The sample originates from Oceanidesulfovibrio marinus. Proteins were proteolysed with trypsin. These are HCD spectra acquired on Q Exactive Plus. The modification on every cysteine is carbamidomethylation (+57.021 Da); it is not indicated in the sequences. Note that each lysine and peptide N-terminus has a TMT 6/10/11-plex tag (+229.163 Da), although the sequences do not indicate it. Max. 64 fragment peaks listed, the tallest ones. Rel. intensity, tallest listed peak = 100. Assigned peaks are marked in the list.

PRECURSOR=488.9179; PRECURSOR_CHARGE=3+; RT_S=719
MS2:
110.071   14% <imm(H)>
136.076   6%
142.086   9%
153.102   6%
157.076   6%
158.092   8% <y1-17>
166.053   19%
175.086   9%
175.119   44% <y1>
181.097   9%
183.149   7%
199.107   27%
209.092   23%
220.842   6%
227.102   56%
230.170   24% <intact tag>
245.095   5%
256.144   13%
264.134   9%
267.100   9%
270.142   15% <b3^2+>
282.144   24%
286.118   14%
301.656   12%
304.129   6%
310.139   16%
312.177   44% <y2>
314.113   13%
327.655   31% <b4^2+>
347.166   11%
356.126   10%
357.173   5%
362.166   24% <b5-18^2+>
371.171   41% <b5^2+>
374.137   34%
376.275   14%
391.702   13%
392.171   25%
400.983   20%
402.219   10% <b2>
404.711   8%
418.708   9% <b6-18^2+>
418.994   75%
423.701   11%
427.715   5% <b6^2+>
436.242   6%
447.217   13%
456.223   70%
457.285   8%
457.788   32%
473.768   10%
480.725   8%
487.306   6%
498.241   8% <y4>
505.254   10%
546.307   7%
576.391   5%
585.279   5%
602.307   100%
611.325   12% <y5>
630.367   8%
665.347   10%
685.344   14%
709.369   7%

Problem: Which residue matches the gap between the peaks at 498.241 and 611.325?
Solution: Gap of 113.084 observed, consistent with residue mass 113.084 for leucine or isoleucine (L/I).

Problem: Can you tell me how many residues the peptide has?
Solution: The peptide has 11 residues.

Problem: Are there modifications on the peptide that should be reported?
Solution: None.

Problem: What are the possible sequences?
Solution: GDHDSLLADHR
Confidence: confident

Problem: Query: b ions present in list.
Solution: b2, b3, b4, b5 and b6.

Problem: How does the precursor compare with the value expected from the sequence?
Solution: The theoretical m/z is 488.9179, which gives an error of -0.1 ppm.